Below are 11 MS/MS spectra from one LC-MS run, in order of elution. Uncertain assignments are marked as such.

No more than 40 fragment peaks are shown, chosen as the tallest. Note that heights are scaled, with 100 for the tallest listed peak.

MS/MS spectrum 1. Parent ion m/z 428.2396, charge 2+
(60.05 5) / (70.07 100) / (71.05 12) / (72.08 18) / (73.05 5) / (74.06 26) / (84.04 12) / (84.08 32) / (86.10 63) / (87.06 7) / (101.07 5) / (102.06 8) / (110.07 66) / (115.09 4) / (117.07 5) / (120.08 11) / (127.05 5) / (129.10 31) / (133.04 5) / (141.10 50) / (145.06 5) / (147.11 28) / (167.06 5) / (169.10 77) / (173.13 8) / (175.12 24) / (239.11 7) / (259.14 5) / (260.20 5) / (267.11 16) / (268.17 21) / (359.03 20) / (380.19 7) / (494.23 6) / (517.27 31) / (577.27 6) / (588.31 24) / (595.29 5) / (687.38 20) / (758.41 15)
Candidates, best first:
  HEINTIK at M+1 [0.75]
  PAVAPSSAR [0.10]
More than one sequence is compatible with the scan.
Peak annotations (best match): 147.11 (y1), 260.20 (y2), 267.11 (b2), 380.19 (b3), 494.23 (b4), 595.29 (b5), 129.10 (y1-18), 577.27 (b5-18), 239.11 (a2), 74.06 (Imm-T), 84.04 (Imm-E-18), 84.08 (Imm-K-17), 86.10 (Imm-L/I), 87.06 (Imm-N), 102.06 (Imm-E), 110.07 (Imm-H)

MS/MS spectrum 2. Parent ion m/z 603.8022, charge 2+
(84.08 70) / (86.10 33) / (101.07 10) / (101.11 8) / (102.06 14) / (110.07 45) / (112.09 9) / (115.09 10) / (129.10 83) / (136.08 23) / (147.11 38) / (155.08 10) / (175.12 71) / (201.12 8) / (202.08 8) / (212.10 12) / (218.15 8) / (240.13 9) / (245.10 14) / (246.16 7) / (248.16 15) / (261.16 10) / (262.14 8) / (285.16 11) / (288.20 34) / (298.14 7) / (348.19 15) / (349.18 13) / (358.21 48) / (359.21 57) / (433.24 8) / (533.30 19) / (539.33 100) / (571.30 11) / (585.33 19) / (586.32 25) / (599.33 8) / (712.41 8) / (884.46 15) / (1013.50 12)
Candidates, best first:
  KEGDLM[Oxidation]AAQAR at M+1 [0.60]
Peak annotations: 175.12 (y1), 246.16 (y2), 599.33 (y6-64), 712.41 (y7-64), 884.46 (y9-64), 1013.50 (y10-64), 240.13 (b2-18), 298.14 (b3-17), 101.11 (a1), 571.30 (precursor-64(2+)), 84.08 (Imm-K-17), 86.10 (Imm-L/I), 101.07 (Imm-Q), 102.06 (Imm-E), 112.09 (Imm-R-17)

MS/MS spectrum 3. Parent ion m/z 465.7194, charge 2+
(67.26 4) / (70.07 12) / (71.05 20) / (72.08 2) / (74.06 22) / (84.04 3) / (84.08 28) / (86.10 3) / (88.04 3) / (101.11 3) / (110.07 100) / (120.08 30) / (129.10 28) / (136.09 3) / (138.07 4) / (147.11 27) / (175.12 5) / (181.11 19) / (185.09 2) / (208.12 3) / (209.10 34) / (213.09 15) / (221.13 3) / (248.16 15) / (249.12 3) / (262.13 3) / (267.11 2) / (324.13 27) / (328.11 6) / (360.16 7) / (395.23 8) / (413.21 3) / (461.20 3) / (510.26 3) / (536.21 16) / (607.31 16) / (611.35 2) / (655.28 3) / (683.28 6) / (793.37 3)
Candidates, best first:
  HADPN[Deamidated]FTK [0.99]
Peak annotations: 147.11 (y1), 248.16 (y2), 395.23 (y3), 510.26 (y4), 607.31 (y5), 793.37 (y7), 209.10 (b2), 324.13 (b3), 536.21 (b5), 683.28 (b6), 129.10 (y1-18), 181.11 (a2), 655.28 (a6), 185.09 (DP-28 internal), 213.09 (DP internal), 221.13 (FT-28 internal), 249.12 (FT internal), 328.11 (DPN[Deamidated] internal), 360.16 (PN[Deamidated]F internal), 461.20 (PN[Deamidated]FT internal), 70.07 (Imm-P), 74.06 (Imm-T), 84.08 (Imm-K-17), 88.04 (Imm-D), 101.11 (Imm-K), 110.07 (Imm-H), 120.08 (Imm-F)

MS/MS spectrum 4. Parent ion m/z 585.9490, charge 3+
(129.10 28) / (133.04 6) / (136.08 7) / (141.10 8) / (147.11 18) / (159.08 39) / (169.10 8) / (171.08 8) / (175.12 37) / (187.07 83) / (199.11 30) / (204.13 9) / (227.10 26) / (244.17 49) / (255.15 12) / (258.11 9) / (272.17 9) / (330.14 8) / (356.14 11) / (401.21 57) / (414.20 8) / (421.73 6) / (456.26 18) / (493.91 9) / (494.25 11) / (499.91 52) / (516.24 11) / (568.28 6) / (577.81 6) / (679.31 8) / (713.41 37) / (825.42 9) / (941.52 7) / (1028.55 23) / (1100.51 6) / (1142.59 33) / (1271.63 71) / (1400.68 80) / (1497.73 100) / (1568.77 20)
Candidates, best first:
  GEAPEENSVETRPSPR at M+1 [0.99]
Peak annotations: 175.12 (y1), 272.17 (y2), 456.26 (y4), 713.41 (y6), 421.73 (y7(2+)), 941.52 (y8), 1028.55 (y9), 1142.59 (y10), 1271.63 (y11), 1400.68 (y12), 1497.73 (y13), 499.91 (y13(3+)), 1568.77 (y14), 187.07 (b2), 258.11 (b3), 255.15 (y2-17), 825.42 (y7-17), 159.08 (a2), 141.10 (AP-28 internal), 169.10 (AP internal), 199.11 (PE-28 internal), 227.10 (PE internal), 356.14 (PEE internal)

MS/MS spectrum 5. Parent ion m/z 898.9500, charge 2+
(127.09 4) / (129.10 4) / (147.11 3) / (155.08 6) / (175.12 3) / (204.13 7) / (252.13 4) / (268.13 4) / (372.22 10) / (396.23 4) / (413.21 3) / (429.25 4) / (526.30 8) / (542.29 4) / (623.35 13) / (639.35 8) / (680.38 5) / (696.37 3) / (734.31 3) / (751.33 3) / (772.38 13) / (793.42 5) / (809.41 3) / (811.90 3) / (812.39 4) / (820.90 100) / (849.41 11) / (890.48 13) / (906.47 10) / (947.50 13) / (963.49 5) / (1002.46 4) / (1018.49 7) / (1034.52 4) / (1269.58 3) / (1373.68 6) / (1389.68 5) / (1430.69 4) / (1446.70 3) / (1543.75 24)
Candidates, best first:
  VGPPGPSGNAGPP[Oxidation]GPP[Oxidation]GPAGK [0.40]
  VGPP[Oxidation]GPSGNAGPP[Oxidation]GPPGPAGK [0.10]
  VGPPGPSGNAGP[Oxidation]P[Oxidation]GPPGPAGK [0.05]
  VGPPGPSGNAGPP[Oxidation]GP[Oxidation]PGPAGK [0.05]
Too few site-determining ions to place the modification firmly.
Peak annotations (best match): 147.11 (y1), 204.13 (y2), 372.22 (y4), 429.25 (y5), 542.29 (y6), 639.35 (y7), 696.37 (y8), 809.41 (y9), 906.47 (y10), 963.49 (y11), 1034.52 (y12), 1389.68 (y16), 1446.70 (y17), 1543.75 (y18), 772.38 (y18(2+)), 820.90 (y19(2+)), 849.41 (y20(2+)), 811.90 (y19-18(2+)), 812.39 (y19-17(2+)), 129.10 (a2), 127.09 (GP-28 internal), 155.08 (GP internal), 252.13 (GPP internal), 268.13 (GPP[Oxidation] internal)

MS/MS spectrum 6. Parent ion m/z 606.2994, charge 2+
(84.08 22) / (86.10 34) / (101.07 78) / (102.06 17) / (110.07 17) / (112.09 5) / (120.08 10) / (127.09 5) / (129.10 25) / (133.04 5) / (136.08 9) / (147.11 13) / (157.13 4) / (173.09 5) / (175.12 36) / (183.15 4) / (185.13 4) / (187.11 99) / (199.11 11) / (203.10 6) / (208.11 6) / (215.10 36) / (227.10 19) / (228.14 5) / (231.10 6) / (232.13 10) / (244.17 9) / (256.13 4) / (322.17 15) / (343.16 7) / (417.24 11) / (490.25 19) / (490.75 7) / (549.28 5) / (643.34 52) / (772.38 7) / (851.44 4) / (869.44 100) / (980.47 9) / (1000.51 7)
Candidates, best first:
  DVQPEPELER [0.99]
Peak annotations: 175.12 (y1), 417.24 (y3), 643.34 (y5), 322.17 (y5(2+)), 772.38 (y6), 869.44 (y7), 215.10 (b2), 343.16 (b3), 980.47 (y8-17), 187.11 (a2), 199.11 (PE-28 internal), 227.10 (PE internal), 228.14 (VQ internal), 86.10 (Imm-L/I), 101.07 (Imm-Q), 102.06 (Imm-E), 112.09 (Imm-R-17)

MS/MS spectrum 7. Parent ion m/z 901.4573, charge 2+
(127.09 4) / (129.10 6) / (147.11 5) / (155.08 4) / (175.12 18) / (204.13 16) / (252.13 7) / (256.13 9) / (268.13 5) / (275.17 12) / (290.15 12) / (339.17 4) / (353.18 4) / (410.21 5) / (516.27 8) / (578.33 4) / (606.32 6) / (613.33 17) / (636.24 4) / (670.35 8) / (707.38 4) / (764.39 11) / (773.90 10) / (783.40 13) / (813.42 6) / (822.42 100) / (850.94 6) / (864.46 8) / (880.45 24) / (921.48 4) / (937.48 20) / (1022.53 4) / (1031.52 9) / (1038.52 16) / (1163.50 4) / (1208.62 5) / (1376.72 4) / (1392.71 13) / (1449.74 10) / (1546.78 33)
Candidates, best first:
  TGPPGPSGITGPP[Oxidation]GPP[Oxidation]GAAGK [0.75]
Peak annotations: 147.11 (y1), 204.13 (y2), 275.17 (y3), 516.27 (y6), 613.33 (y7), 670.35 (y8), 783.40 (y9), 880.45 (y10), 937.48 (y11), 1038.52 (y12), 1208.62 (y14), 1392.71 (y16), 1449.74 (y17), 1546.78 (y18), 773.90 (y18(2+)), 822.42 (y19(2+)), 850.94 (y20(2+)), 256.13 (b3), 353.18 (b4), 410.21 (b5), 764.39 (b9), 129.10 (y1-18), 813.42 (y19-18(2+)), 127.09 (GP-28 internal), 155.08 (GP internal), 252.13 (GPP internal), 268.13 (GPP[Oxidation] internal), 339.17 (PGPS internal)

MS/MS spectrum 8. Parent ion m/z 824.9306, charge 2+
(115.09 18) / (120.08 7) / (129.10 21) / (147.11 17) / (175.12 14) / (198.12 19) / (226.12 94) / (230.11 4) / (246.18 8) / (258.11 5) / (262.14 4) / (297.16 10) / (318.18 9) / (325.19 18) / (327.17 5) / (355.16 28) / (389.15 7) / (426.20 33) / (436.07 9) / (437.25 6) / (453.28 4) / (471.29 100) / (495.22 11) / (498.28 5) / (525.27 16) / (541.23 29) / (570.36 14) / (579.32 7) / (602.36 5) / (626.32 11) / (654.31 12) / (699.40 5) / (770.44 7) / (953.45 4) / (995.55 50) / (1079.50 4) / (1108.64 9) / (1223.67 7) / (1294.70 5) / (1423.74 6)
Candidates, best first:
  PQEADLPQAEVPQVK [0.99]
Peak annotations: 147.11 (y1), 246.18 (y2), 471.29 (y4), 570.36 (y5), 699.40 (y6), 770.44 (y7), 995.55 (y9), 498.28 (y9(2+)), 1108.64 (y10), 1223.67 (y11), 1294.70 (y12), 1423.74 (y13), 226.12 (b2), 355.16 (b3), 426.20 (b4), 541.23 (b5), 654.31 (b6), 1079.50 (b10), 129.10 (y1-18), 198.12 (a2), 327.17 (a3), 626.32 (a6), 230.11 (QE-28 internal), 258.11 (QE internal), 297.16 (PQA internal), 325.19 (VPQ internal), 525.27 (PQAEV internal)

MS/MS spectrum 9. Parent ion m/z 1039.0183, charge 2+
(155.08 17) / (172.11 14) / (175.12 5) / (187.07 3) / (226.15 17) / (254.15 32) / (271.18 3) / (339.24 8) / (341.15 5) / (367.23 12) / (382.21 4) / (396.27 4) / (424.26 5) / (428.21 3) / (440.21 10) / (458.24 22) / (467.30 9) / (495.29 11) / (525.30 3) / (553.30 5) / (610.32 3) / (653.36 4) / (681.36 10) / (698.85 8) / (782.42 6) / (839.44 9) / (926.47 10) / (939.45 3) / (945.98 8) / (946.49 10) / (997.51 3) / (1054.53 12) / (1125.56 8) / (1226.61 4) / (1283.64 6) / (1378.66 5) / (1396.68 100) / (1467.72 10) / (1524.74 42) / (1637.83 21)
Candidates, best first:
  GEPGVLGAP[Oxidation]GTAGASGPGGLPGER [0.90]
Peak annotations: 175.12 (y1), 458.24 (y4), 782.42 (y8), 839.44 (y9), 926.47 (y10), 997.51 (y11), 1054.53 (y12), 1125.56 (y13), 1226.61 (y14), 1283.64 (y15), 1396.68 (y16), 698.85 (y16(2+)), 1467.72 (y17), 1524.74 (y18), 1637.83 (y19), 945.98 (y22(2+)), 187.07 (b2), 341.15 (b4), 440.21 (b5), 553.30 (b6), 610.32 (b7), 681.36 (b8), 525.30 (a6), 653.36 (a8), 155.08 (PG internal), 254.15 (PGV internal), 367.23 (PGVL internal), 424.26 (PGVLG internal), 495.29 (PGVLGA internal), 946.49 (y22(2+)+i)

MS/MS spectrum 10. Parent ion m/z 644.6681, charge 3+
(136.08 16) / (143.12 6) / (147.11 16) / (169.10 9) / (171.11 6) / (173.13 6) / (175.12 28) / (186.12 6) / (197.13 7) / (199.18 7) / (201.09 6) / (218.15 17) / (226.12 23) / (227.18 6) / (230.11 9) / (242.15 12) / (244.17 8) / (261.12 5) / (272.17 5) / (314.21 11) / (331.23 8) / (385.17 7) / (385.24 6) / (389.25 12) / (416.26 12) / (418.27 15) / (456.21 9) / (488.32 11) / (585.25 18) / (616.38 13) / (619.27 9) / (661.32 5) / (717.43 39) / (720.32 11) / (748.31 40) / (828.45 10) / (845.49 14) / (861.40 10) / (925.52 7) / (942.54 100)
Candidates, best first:
  YPASEAEIQPQTQVTLR at M+1 [0.99]
Peak annotations: 175.12 (y1), 389.25 (y3), 488.32 (y4), 616.38 (y5), 717.43 (y6), 845.49 (y7), 942.54 (y8), 261.12 (b2), 619.27 (b6), 748.31 (b7), 861.40 (b8), 186.12 (y3-18(2+)), 828.45 (y7-17), 925.52 (y8-17), 720.32 (a7), 169.10 (PA internal), 201.09 (EA internal), 226.12 (QP internal), 230.11 (QT internal), 242.15 (IQ internal), 314.21 (VTL internal), 385.17 (PASE internal), 456.21 (PASEA internal), 585.25 (PASEAE internal), 136.08 (Imm-Y)

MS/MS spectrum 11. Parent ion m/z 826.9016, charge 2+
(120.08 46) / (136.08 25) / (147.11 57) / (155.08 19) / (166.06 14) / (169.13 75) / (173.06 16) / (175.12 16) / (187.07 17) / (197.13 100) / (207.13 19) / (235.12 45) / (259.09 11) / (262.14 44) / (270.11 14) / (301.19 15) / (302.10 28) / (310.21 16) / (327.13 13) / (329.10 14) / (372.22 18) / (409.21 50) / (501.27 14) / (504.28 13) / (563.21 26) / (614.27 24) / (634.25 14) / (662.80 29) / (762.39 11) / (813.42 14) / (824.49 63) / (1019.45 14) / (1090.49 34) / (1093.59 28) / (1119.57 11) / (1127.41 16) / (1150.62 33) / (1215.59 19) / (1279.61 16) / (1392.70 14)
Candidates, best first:
  DGEEAGPGDPLLEAGPK at M+1 [0.90]
Peak annotations: 147.11 (y1), 301.19 (y3), 372.22 (y4), 501.27 (y5), 824.49 (y8), 1093.59 (y11), 1150.62 (y12), 173.06 (b2), 302.10 (b3), 270.11 (PGD internal), 327.13 (GPGD internal)

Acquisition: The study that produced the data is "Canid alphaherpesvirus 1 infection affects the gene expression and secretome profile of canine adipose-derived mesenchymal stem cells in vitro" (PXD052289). The sample was prepared from Canis lupus familiaris. The study asks how infection with canid alphaherpesvirus 1 changes canine adipose-derived mesenchymal stem cells. Cells from six donor dogs were left uninfected or infected, and the proteins they secreted into serum-free medium over 48 hours were profiled by label-free LC-MS/MS. Experimental condition: material: secretome (conditioned medium) of adipose-derived mesenchymal stem cells; medium: DMEM low glucose. Proteins were proteolysed with trypsin. Which instrument? Q Exactive Plus.